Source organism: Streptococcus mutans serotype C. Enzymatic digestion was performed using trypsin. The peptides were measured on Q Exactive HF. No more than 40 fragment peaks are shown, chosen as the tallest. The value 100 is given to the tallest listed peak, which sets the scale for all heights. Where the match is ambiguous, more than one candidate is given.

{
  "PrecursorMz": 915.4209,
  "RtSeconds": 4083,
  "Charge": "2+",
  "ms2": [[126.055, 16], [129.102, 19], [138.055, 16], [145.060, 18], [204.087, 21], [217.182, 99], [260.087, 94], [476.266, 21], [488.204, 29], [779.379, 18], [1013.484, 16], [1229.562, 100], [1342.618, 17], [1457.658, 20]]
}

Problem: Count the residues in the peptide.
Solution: 17 residues in total.

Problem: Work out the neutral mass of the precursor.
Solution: 1828.827 Da, found by subtracting 1.00728 from the m/z and multiplying the difference by 2.

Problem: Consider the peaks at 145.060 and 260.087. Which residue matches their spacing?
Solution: With a residue mass of 115.027, aspartate (D) matches the gap of 115.027.

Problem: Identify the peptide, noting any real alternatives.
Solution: SGDIDITDAYSTDSEIK
Match probability: 99%
Competing matches: none in contention

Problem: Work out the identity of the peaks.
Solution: y11 at 1229.562 | b3 at 260.087 | b5 at 488.204 | y4 at 476.266 | y13 at 1457.658 | y1-H2O at 129.102 | b2 at 145.060 | y7 at 779.379 | y12 at 1342.618 | y9 at 1013.484

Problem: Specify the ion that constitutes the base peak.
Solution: m/z 1229.562 is y11: the last 11 residues (TDAYSTDSEIK), charge 1+.

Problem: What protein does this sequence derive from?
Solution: ABC transporter permease/substrate-binding protein (IGS65_002775, A0AAX1K3S1), residues 411 to 427.